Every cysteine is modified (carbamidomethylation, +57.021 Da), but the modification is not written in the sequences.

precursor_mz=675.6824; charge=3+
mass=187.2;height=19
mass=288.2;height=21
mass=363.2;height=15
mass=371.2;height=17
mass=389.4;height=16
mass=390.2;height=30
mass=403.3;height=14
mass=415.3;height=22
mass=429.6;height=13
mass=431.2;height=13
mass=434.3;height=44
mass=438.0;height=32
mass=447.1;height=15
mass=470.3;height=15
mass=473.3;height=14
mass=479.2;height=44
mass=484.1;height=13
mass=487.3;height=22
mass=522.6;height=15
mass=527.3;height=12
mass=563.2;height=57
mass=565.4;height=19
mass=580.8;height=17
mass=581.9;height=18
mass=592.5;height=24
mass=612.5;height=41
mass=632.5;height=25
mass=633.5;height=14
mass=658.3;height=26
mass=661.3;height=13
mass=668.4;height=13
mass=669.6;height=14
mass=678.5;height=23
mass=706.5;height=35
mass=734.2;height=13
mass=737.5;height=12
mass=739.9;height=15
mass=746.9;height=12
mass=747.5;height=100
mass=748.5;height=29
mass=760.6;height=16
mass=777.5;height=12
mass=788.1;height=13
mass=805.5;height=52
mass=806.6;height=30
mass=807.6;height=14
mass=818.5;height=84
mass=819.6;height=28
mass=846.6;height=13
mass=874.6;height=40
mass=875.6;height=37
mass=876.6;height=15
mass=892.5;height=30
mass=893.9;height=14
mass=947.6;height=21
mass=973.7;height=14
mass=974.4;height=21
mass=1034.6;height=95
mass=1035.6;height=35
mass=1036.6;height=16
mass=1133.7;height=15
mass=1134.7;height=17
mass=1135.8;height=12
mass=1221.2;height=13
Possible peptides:
  GGAHGVINVSVSEAAIEASTR: almost certain
PTMs: none
Precursor mass error: -1.6 ppm
Observed mass: 2024.025 Da
Assigned peaks: 363.2 -> y3+, 434.3 -> y4+, 563.2 -> y5+, 747.5 -> y7+, 818.5 -> y8+, 947.6 -> y9+, 1034.6 -> y10+, 1133.7 -> y11+, 479.2 -> b6+, 592.5 -> b7+, 706.5 -> b8+, 805.5 -> b9+, 403.3 -> b9++, 892.5 -> b10+, 447.1 -> b10++, 658.3 -> y6-H2O+, 438.0 -> b10-H2O++, 487.3 -> b11-H2O++, 678.5 -> a8+, 777.5 -> a9+, 748.5 -> y7+ 13C, 806.6 -> b9+ 13C, 819.6 -> y8+ 13C, 1035.6 -> y10+ 13C

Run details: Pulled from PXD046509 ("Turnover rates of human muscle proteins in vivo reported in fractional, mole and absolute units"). Source species: Homo sapiens. Sample details: material: vastus lateralis muscle; clinical group: healthy, physically active; treatment: daily deuterium oxide (D2O) intake; time: day 8 of D2O intake. The peptides result from digestion with trypsin. Spectra were acquired by HCD fragmentation; the instrument was Q Exactive HF. Low-resolution MS/MS; allow 0.5 m/z on fragment masses.